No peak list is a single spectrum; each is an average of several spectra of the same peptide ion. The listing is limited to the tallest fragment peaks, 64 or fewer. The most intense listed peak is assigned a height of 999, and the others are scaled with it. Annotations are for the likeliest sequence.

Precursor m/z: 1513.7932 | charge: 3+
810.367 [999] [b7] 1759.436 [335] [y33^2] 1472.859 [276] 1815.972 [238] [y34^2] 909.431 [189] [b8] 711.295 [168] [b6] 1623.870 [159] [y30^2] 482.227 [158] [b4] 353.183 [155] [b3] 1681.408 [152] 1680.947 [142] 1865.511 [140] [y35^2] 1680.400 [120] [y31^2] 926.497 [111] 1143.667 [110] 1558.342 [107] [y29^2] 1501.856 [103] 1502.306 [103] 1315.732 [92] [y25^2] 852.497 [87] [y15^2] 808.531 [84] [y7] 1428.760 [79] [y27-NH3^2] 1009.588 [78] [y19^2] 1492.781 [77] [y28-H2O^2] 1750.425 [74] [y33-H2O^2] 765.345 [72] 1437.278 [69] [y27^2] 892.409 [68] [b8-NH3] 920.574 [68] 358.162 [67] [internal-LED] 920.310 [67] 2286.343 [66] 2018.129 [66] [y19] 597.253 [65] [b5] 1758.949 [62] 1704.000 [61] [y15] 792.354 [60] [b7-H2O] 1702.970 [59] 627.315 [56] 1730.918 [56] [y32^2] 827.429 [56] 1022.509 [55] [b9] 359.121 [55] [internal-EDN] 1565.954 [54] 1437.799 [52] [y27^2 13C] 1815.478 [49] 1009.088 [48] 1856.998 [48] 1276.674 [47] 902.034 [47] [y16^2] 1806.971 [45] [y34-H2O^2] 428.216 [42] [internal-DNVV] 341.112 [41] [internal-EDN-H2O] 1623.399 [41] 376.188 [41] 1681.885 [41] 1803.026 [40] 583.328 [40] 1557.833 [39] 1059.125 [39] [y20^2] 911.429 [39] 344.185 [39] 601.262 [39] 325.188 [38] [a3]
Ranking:
1) E[-18.0106]QLEDNVVLGTLMLEQDEVDGLVSGAVHTTAN[+0.9840]TIRPPLQLIK 0.90
PTMs: cyclisation to pyroglutamate on E1 and deamidation on N32
Elemental formula: C198H328N52O67S
Calculated monoisotopic mass: 4538.3578 Da
Share of listed intensity explained: 67%
Source protein: Phosphate acetyltransferase (pta, P0A9M8)
Residues: 488-529

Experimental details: The biological material was derived from Escherichia coli. Peptide fragmentation: HCD.